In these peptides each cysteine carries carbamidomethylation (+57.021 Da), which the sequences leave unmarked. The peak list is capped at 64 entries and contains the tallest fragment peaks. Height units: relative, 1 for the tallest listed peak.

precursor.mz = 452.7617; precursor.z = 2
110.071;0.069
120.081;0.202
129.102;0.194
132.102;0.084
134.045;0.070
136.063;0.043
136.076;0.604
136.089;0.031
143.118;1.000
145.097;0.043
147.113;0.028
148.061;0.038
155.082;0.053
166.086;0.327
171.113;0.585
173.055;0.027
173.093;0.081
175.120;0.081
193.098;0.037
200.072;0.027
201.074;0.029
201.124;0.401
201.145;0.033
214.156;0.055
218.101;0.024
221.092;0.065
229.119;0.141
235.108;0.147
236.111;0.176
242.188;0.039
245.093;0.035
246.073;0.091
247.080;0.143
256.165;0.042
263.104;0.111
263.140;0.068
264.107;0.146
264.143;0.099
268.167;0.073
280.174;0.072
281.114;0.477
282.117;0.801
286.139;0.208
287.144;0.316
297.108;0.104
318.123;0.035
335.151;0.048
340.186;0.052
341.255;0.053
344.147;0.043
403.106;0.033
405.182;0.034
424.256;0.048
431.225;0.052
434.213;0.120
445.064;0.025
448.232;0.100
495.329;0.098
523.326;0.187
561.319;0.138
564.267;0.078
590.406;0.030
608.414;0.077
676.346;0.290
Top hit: IKVPGIYD - possible
Ions assigned:
| m/z | ion |
|---|---|
| 136.076 | immonium Y |
| 297.108 | y2 |
| 495.329 | b5 |
| 564.267 | y5 |
| 608.414 | b6 |
| 134.045 | y1 |
| 341.255 | b3 |
| 242.188 | b2 |
| 590.406 | b6-H2O |

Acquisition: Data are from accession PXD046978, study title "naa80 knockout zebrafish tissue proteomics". Sample from Danio rerio. Tissue lysis in NP-40 buffer, reduction/alkylation, protein aggregation capture on magnetic beads, trypsin/LysC digestion, C18 desalting; nanoLC 50 cm C18, 195 min gradient, Orbitrap Exploris 480 DDA Top15 HCD. Recorded for this sample: material: gut; genotype: wild type. For digestion, trypsin was used. Note that the data were acquired on Orbitrap Exploris 480 with HCD fragmentation.